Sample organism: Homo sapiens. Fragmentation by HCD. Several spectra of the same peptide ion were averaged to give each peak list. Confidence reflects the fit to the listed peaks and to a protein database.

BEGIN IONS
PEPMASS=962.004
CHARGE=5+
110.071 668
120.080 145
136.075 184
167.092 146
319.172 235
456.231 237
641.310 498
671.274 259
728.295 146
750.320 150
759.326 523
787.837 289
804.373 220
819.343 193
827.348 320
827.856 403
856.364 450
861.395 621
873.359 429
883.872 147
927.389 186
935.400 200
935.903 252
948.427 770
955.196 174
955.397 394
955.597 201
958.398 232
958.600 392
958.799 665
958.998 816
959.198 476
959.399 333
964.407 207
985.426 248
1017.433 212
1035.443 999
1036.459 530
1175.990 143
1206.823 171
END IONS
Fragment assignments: y3 +GSR at 319.172, y4 +H at 456.231, y6 +GQ at 641.310, y7 +Y at 804.373, y8 +G at 861.395, y9 +S at 948.427, y16++ at 759.326, y17++ +H at 827.856, y19++ +SQ at 935.400, y16-H2O++ at 750.320, y17-NH3++ at 819.343, precursor-H2O^5 at 958.398, precursor-NH3^5 at 958.600, immonium H at 110.071, immonium F at 120.080, immonium Y at 136.075, y19++ isotope at 935.903, precursor-NH3^5 isotope at 958.799, precursor-NH3^5 2nd isotope at 958.998, precursor-NH3^5 3rd isotope at 959.198
Potential peptides:
1) SSTRGQHGSGSGESSGFGHHESSSGQSSSYSQHGSGSGHSSGYGQHGSR - toss-up